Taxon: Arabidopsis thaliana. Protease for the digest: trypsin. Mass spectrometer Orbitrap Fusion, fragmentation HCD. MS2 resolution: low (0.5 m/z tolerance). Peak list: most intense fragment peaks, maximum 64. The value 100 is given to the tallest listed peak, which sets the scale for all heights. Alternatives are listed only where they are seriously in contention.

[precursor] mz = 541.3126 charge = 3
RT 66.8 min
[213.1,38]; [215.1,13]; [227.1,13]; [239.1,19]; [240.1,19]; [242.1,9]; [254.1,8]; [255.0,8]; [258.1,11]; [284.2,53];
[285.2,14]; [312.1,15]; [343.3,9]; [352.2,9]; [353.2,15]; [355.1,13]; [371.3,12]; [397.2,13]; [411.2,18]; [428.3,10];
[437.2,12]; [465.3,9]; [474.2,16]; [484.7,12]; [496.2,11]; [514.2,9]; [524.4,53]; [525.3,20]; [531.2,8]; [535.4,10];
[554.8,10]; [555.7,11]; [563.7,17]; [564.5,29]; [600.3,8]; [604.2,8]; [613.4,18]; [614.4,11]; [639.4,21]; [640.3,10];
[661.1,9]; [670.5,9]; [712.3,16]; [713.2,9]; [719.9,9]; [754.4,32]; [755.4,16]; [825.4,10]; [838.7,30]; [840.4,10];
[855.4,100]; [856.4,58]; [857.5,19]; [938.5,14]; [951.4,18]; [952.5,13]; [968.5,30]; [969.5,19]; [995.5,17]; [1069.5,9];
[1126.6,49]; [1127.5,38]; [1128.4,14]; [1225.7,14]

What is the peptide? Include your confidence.
IAVLVGTITDDLRVH
ID confidence: 0.99
Next best: n/a

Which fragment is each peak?
284.2,b3
397.2,b4
411.2,y3
428.3,y7^2+
484.7,y8^2+
524.4,y4
525.3,y4 M+1
563.7,y10^2+
613.4,y11^2+
639.4,y5
640.3,y5 M+1
754.4,y6
755.4,y6 M+1
855.4,y7
856.4,y7 M+1
951.4,y8-NH3
952.5,y8-NH3 M+1
968.5,y8
969.5,y8 M+1
1069.5,y9
1126.6,y10
1127.5,y10 M+1
1225.7,y11

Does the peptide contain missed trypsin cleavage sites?
The chain stayed uncut after R13, which makes 1.

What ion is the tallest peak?
m/z: 855.4 | Ion: y7 | Description: the last 7 residues (TDDLRVH), charge 1+

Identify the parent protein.
Large ribosomal subunit protein eL18y (RPL18B, P42791), residues 78 to 92 (not unique: other genes encoding it, 4).

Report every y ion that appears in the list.
y3, y4, y5, y6, y7, y8, y9, y10 and y11.